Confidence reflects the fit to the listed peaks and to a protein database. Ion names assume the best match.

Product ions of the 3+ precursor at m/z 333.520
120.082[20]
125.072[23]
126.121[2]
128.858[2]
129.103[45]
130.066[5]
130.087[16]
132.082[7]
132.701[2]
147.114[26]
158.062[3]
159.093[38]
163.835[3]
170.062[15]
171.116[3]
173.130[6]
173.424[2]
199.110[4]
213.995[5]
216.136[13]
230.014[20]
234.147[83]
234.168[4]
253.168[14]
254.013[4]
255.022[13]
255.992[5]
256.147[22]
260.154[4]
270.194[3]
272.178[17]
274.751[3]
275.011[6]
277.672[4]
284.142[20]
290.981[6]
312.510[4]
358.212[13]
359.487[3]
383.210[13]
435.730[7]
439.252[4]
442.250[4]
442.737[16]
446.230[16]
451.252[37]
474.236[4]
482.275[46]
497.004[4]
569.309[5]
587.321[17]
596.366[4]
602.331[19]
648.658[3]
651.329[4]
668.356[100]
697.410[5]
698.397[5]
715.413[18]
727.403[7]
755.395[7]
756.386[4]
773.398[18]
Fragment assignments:
147.114: y1
234.147: y2
446.230: y4
602.331: y5
715.413: y6
358.212: y6++
451.252: y7++
284.142: b2
383.210: b6++
129.103: y1-H2O
130.087: y1-NH3
216.136: y2-H2O
697.410: y6-H2O
698.397: y6-NH3
442.250: y7-H2O++
442.737: y7-NH3++
256.147: a2
270.194: int. IR
482.275: int. IRPD
159.093: Imm-W
Plausible peptides: {"PWIRPDSK": "75%", "PWLRPDSK": "25%"}
Precursor neutral mass: 997.538 Da

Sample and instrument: The origin of the sample is Homo sapiens. The fragmentation method was HCD.